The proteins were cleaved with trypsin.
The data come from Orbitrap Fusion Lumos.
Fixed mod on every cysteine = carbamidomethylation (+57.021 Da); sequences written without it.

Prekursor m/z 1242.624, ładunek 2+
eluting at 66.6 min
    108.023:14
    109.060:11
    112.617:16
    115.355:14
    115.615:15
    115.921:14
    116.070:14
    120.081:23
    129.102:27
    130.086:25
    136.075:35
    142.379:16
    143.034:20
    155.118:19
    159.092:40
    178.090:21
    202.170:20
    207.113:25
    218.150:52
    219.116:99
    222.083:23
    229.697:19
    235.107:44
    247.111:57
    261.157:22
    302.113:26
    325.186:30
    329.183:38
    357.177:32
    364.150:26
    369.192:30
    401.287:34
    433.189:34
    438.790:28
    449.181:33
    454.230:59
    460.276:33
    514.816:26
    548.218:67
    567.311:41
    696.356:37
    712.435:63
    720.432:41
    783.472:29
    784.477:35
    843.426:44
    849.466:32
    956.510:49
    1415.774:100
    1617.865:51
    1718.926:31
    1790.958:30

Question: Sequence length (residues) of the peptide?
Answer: The peptide has 21 residues.

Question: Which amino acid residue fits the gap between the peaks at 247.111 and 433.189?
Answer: It works out to 186.078, which fits tryptophan (W) (residue mass 186.079).

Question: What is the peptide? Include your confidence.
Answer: M[Oxidation]VWDFATTTPINEIEFILEAK
Probability: 0.99

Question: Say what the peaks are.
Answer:
mz,ion
120.081,imm F
129.102,y1-H2O
130.086,y1-NH3
159.092,imm W
218.150,y2
219.116,a2
247.111,b2
261.157,int FI
302.113,int WD
325.186,int PIN
329.183,y3-H2O
357.177,int INE
369.192,b3-CH4SO
433.189,b3
449.181,int WDF
454.230,int PINE
460.276,y4
548.218,b4
567.311,int PINEI
696.356,int PINEIE
720.432,y6
849.466,y7
1415.774,y12
1617.865,y14
1718.926,y15

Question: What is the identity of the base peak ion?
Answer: The signal at m/z 1415.774 is annotated y12: the last 12 residues (PINEIEFILEAK), charge 1+.